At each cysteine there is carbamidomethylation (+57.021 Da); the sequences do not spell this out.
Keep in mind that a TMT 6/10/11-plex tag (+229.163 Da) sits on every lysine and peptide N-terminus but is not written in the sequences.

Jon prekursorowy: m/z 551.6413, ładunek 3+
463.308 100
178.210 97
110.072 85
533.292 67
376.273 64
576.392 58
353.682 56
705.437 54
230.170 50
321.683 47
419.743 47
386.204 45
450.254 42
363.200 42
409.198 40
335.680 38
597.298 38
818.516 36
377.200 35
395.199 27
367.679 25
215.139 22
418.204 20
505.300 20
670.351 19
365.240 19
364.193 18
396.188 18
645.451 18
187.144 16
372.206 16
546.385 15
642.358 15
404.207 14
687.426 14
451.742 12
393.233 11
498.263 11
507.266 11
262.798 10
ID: YGM(+15.99)HTLEISK, 99%
Modified residues: oxidation on M3 | Theoretical neutral mass: 1651.9009 Da | Precursor error: +0.7 ppm | Intensity explained: 56% | Source protein: Myomesin-1 (Myom1, Q62234) | Organism: Mus musculus | Observed mass: 1651.902 Da | Stretches of unproven order: none
Assigned peaks: 110.072: immonium H, 187.144: int TL-CO, 215.139: int TL, 230.170: cleaved tag, 365.240: a1, 367.679: b4²⁺, 376.273: y1, 393.233: b1, 409.198: b5-H2O²⁺, 418.204: b5²⁺, 450.254: b2, 463.308: y2, 533.292: b3-CH4SO, 576.392: y3, 597.298: b3, 670.351: b4-CH4SO, 687.426: y4-H2O, 705.437: y4, 818.516: y5

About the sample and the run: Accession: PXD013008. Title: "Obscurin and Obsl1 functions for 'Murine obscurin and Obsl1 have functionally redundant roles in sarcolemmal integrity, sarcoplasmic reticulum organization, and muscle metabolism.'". Biological source: Mus musculus. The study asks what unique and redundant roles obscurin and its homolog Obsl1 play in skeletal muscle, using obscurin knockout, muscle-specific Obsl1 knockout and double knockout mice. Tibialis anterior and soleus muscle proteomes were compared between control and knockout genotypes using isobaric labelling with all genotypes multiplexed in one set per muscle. Recorded for this sample: run type: fraction series; material: tibialis anterior muscle. The proteins underwent trypsin digestion. Instrument = LTQ Orbitrap Elite; fragmentation = HCD.